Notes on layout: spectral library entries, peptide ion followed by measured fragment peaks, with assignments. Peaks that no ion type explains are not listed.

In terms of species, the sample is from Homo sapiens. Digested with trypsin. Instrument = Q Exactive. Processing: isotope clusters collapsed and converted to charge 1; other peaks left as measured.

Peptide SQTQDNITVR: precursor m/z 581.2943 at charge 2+
175.118/10 = y1
199.070/4 = b2-NH3
216.097/34 = b2
317.147/6 = b3
343.160/21 = int. DNI
375.234/21 = y3
602.359/21 = y5
828.414/6 = y7-NH3
845.444/41 = y7
946.491/100 = y8
Match confidence: confident

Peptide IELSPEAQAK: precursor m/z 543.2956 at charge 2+
147.112/5 = y1
200.138/17 = y2-H2O
201.123/6 = y2-NH3
215.138/58 = a2
218.150/3 = y2
227.102/6 = int. PE
243.133/67 = b2
298.141/4 = int. PEA
346.206/3 = y3
417.244/16 = y4
426.198/6 = int. PEAQ
497.233/6 = int. PEAQA
625.333/4 = y6-H2O
626.308/4 = y6-NH3
643.339/100 = y6
730.373/52 = y7
825.444/4 = y8-H2O
843.453/85 = y8
972.501/17 = y9
Match confidence: confident

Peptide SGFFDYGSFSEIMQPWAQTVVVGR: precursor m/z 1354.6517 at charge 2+
159.090/17 = immonium W
173.126/4 = int. TV-CO
183.110/4 = int. TV-H2O
201.122/4 = int. TV
232.137/7 = y2
292.127/7 = b3
331.205/7 = y3
430.274/6 = y4
536.211/6 = b5-H2O
630.388/5 = y6
758.450/6 = y7
829.483/10 = y8
987.983/6 = y18-NH3²⁺
1112.607/100 = y10
1240.670/30 = y11
1371.713/41 = y12
1484.790/23 = y13
1700.849/24 = y15
Match confidence: fairly confident

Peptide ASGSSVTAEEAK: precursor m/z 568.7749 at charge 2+
145.060/8 = int. SG
147.112/9 = y1
159.076/18 = b2
198.088/10 = b3-H2O
218.149/16 = y2
547.272/13 = y5
648.318/100 = y6
747.391/28 = y7
834.424/70 = y8
978.470/86 = y10
Match confidence: confident

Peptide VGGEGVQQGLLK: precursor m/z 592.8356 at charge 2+
147.112/28 = y1
157.096/25 = b2
214.118/13 = b3
244.092/13 = int. GGE
315.165/14 = a4
343.164/13 = b4
430.300/17 = y4
558.359/17 = y5
686.420/62 = y6
842.506/100 = y8
1085.582/85 = y11
Match confidence: confident

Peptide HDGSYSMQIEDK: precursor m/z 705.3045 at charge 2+
147.111/3 = y1
253.091/16 = b2
262.137/14 = y2
373.170/4 = y3-H2O
760.272/4 = b7-H2O
906.341/6 = b8
1148.460/5 = b10
1157.502/21 = y10
1272.524/10 = y11
1409.593/100 = p
Match confidence: confident